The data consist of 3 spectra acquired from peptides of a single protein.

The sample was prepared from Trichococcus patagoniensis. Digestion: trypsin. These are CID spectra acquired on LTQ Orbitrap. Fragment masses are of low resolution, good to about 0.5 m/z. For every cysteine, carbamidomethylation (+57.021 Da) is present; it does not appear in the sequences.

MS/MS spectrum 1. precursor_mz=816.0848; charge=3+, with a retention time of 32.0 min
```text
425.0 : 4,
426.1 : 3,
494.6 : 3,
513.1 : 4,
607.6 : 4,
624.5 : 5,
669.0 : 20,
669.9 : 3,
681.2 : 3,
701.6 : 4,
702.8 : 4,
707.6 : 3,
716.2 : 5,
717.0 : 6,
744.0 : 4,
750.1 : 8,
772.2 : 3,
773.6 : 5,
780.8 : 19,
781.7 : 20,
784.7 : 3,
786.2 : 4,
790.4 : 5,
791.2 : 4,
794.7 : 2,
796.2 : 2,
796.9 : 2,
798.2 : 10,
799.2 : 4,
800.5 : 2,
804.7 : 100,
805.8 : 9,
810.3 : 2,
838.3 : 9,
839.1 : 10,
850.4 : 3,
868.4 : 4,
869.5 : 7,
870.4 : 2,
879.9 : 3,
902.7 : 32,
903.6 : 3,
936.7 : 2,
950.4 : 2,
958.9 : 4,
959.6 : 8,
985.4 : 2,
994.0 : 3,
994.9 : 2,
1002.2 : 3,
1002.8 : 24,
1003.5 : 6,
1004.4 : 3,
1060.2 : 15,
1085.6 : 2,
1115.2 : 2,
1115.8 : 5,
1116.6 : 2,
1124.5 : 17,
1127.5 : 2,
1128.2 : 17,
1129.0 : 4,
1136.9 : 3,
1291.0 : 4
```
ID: QAQDSIKDEAIRSGQFFVNHR
How sure: very strong, 99%
Assigned peaks: 624.5 (y10²⁺), 780.8 (y13²⁺ +EAI), 838.3 (y14²⁺ +D), 902.7 (y15²⁺ +K), 1002.8 (y17²⁺ +SI), 1060.2 (y18²⁺ +D), 1124.5 (y19²⁺ +Q), 750.1 (y19³⁺ or b14²⁺)

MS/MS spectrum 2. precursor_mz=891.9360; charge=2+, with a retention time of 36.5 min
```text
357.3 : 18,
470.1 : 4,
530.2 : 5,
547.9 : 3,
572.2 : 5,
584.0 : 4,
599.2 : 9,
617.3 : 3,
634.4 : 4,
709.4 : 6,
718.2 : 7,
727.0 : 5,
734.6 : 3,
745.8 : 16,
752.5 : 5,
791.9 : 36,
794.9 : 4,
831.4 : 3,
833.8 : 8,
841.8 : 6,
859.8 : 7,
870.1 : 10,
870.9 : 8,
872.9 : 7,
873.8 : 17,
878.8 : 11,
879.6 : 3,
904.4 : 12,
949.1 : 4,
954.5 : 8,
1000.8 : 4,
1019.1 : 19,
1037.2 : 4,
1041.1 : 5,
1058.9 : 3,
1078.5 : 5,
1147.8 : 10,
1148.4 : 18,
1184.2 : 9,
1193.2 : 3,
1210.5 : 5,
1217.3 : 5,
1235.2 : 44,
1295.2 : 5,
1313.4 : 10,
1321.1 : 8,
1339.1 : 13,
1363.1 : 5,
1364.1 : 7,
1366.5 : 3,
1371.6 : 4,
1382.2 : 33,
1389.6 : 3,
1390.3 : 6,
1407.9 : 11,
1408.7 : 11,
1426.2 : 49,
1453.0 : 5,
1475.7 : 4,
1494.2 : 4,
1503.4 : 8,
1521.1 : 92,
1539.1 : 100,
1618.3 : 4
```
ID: SIEAM[Oxidation]SEDGTFELLPK
How sure: very strong, 98%
Assigned peaks: 357.3 (y3 +LPK), 470.1 (y4 +L), 599.2 (y5 +E), 904.4 (y8 +GTF), 1148.4 (y10 +ED), 1235.2 (y11 +S), 1382.2 (y12 +M[Oxidation]), 791.9 (y14²⁺ +EA), 547.9 (b5), 1037.2 (b10), 1184.2 (b11 +F), 1313.4 (b12 +E), 1426.2 (b13 +L), 1217.3 (y11-H2O), 530.2 (b5-H2O), 1295.2 (b12-H2O), 1019.1 (b10-H2O or y9)

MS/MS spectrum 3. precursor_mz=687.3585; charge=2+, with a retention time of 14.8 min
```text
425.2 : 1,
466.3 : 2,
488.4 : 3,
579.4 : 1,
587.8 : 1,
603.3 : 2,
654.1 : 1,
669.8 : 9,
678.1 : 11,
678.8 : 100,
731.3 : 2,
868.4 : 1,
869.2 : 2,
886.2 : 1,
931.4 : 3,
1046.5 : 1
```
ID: QAQDSIKDEAIR
How sure: very strong, 99%
Assigned peaks: 488.4 (y4), 603.3 (y5 +D), 731.3 (y6 +K), 931.4 (y8 +SI), 868.4 (b8-H2O), 678.1 (precursor-H2O²⁺)

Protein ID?
Small ribosomal subunit protein uS2 (rpsB, A0A2T5IKB4).

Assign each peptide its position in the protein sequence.
QAQDSIKDEAIR (75-86), QAQDSIKDEAIRSGQFFVNHR (75-95), SIEAMSEDGTFELLPK (116-131).

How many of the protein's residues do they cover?
Coverage: 37 of 261 residues, 14%.